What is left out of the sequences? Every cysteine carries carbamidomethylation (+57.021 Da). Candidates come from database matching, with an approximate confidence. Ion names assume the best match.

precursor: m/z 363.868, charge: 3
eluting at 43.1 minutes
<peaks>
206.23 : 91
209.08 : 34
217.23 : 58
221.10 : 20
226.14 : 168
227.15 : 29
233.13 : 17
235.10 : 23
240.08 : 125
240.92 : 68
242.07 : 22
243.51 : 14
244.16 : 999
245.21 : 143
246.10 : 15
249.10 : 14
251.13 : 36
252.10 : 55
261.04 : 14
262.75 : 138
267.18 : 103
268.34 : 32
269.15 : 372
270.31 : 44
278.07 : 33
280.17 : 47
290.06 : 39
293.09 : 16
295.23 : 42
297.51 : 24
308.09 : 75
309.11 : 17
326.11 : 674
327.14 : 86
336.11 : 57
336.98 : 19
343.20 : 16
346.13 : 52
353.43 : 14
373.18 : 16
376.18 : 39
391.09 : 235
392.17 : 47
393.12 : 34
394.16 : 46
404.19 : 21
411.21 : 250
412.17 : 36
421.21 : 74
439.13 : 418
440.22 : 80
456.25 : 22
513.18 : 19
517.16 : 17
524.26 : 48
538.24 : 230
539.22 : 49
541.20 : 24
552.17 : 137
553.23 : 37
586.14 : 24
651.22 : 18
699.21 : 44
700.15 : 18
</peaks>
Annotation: y2-H2O at 226.14, y2 at 244.16, b2 at 269.15, b3-H2O at 308.09, b3 or y5^2+ at 326.11, y3 at 391.09, y3 isotope at 392.17, y7^2+ at 411.21, b4 at 439.13, b4 isotope at 440.22, y4 at 538.24, y4 isotope at 539.22, b5 at 552.17, b5 isotope at 553.23, b6 at 699.21, b6 isotope at 700.15
Peptide call: MHGIIFFPK
Confidence: confident, 99%
Mods: none; Elemental formula: C54H80N12O10S; Backbone bonds with an ion: 5 of 8; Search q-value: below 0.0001; Residues whose order the peaks leave open: M1-H2, G3-I4, P8-K9

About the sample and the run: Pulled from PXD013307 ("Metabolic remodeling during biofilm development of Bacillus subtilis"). Sample source (organism): Bacillus subtilis subsp. subtilis NCIB 3610 = ATCC 6051 = DSM 10. Sample conditions: strain: NCIB 3610; material: pellicle biofilm cells; time: 28 h. Digested with trypsin. Ion dissociation was performed by HCD. Expect fragment mass errors of up to 0.5 m/z.